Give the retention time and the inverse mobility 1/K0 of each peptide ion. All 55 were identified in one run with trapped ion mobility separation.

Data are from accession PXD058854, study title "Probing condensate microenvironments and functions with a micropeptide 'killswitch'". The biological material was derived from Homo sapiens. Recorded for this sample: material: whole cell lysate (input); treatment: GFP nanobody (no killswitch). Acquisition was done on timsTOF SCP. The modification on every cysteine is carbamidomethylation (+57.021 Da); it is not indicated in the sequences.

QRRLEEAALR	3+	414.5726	13.7	0.781
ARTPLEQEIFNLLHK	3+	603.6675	51.7	0.857
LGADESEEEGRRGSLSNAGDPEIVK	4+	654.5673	23.2	0.933
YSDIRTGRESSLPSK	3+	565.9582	15.3	0.835
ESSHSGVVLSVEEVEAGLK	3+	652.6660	42.2	0.945
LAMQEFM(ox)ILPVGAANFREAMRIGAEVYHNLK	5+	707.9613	61.5	0.939
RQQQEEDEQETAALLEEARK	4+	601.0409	28.9	0.847
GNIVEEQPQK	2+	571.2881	14.7	0.879
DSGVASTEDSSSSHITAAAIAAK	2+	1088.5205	25.9	1.300
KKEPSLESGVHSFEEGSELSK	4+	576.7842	27.1	0.886
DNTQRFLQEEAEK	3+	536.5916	23.3	0.799
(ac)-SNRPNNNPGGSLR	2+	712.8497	13.7	0.994
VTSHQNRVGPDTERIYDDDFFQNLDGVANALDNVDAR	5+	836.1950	52.9	1.058
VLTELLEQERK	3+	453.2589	31.0	0.770
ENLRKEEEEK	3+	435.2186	10.7	0.736
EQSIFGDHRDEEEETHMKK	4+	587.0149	17.1	0.829
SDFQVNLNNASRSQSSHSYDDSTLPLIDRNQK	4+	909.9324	35.9	1.120
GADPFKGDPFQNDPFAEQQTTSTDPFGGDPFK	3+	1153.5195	52.1	1.095
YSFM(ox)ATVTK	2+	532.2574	24.1	0.852
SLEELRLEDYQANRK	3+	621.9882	28.4	0.882
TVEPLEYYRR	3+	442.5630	26.0	0.746
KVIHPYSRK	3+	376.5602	10.6	0.751
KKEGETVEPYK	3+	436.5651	11.4	0.810
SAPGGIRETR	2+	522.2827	11.4	0.885
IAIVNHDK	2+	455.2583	13.5	0.829
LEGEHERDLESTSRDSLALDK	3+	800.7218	23.0	1.007
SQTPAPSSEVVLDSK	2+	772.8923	25.1	1.054
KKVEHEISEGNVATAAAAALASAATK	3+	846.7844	39.6	1.015
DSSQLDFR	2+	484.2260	22.5	0.809
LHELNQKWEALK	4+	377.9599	25.1	0.722
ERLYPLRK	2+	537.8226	15.6	0.862
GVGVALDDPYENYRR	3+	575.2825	30.5	0.856
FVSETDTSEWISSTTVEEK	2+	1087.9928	38.7	1.217
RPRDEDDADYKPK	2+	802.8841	10.9	1.004
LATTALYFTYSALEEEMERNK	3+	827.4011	56.3	1.063
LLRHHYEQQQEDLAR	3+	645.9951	13.5	0.901
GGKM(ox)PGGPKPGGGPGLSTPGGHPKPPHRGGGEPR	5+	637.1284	14.5	0.976
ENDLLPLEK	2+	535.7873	34.4	0.869
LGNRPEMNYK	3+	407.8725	15.4	0.698
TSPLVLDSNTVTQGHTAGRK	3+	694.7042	25.0	0.942
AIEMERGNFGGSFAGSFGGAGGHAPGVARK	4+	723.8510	33.7	1.001
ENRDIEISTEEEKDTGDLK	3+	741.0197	22.3	0.993
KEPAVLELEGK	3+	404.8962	26.6	0.718
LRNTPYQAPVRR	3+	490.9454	14.2	0.811
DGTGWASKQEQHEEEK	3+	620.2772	12.4	0.893
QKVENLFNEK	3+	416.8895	22.8	0.736
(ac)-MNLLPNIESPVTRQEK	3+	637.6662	50.5	0.883
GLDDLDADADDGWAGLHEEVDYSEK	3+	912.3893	43.1	0.994
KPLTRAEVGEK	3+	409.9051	11.3	0.751
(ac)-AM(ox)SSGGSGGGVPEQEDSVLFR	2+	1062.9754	39.0	1.246
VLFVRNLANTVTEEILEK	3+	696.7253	55.4	0.953
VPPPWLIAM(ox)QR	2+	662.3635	40.9	0.955
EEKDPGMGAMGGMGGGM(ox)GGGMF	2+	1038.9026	39.5	1.183
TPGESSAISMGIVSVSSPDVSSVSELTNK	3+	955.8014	48.0	1.042
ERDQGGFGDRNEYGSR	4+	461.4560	13.0	0.787